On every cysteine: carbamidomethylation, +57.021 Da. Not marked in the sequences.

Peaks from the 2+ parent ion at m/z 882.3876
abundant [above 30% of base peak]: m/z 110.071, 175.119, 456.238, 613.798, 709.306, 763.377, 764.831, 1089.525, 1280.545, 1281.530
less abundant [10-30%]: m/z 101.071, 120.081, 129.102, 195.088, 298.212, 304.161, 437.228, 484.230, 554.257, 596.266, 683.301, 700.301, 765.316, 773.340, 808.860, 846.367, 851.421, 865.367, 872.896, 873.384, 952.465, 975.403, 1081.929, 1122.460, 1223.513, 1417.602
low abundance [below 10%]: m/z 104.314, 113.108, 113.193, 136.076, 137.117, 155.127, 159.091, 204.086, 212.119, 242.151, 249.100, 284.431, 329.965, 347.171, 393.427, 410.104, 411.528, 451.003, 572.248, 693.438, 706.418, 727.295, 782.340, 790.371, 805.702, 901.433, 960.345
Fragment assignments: 175.119 (y1 +R), 304.161 (y2 +Q[+0.9840]), 554.257 (y4 +YS), 683.301 (y5 +E), 846.367 (y6 +Y), 975.403 (y7 +E), 1122.460 (y8 +F), 1223.513 (y9 +T), 1280.545 (y10 +G), 1417.602 (y11 +H), 709.306 (y11 2+), 773.340 (y12 2+ +Q), 808.860 (y13 2+ +A), 347.171 (b3 +FAQ), 484.230 (b4 +H), 700.301 (y11-H2O 2+), 764.831 (y12-NH3 2+), 456.238 (a4), 873.384 (precursor-H2O 2+), 195.088 (int(HG)), 101.071 (Q immonium), 110.071 (H immonium), 120.081 (F immonium), 136.076 (Y immonium)
ID: FAQHGTFEYEYSQ[+0.9840]R [near certain]
Error: +1.1 ppm
Intensity explained: 62%
Cleavages seen: 12 of 13
Taxon: Homo sapiens
Observed mass: 1762.761 Da
Residues whose order the peaks leave open: Y11-S12

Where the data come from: The sample is from Homo sapiens. Recorded for this sample: material: formalin-fixed paraffin-embedded tumor tissue; clinical group: diffuse large B-cell lymphoma; mixed: patient tumor and super-SILAC cell line standard; extract: tryptic peptides, strong anion exchange fractionation. Protein digestion was performed with trypsin. Fragmentation technique: HCD.